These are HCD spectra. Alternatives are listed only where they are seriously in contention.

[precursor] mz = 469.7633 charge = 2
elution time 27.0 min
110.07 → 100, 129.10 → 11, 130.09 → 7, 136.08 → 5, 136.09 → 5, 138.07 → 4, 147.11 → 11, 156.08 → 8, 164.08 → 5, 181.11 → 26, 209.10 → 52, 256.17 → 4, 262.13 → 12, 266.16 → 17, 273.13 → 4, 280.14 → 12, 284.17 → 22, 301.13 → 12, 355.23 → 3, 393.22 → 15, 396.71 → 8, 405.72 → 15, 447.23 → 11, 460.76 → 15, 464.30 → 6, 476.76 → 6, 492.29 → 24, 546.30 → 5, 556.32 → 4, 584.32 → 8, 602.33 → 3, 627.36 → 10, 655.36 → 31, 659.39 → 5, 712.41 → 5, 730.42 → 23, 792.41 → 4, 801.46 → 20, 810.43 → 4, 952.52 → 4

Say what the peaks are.
  147.11 y1
  284.17 y2
  447.23 y3
  546.30 y4
  659.39 y5
  730.42 y6
  801.46 y7
  209.10 b2
  280.14 b3
  393.22 b4
  492.29 b5
  655.36 b6
  792.41 b7
  396.71 b7++
  129.10 y1-H2O
  130.09 y1-NH3
  266.16 y2-H2O
  262.13 b3-H2O
  181.11 a2
  464.30 a5
  627.36 a6
  460.76 precursor-H2O++
  256.17 internal AAL
  273.13 internal YH-CO
  301.13 internal YH
  355.23 internal AALV
  110.07 immonium H
  136.08 immonium Y

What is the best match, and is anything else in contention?
HAALVYHK (prob. 99%)

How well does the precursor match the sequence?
-1.4 ppm, based on a calculated m/z of 469.7640.

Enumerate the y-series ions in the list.
y1, y2, y3, y4, y5, y6 and y7.

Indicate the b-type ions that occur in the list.
b2, b3, b4, b5, b6 and b7.

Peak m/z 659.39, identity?
The peak at m/z 659.39 is the ion y5, which here means the last 5 residues (LVYHK), charge 1+.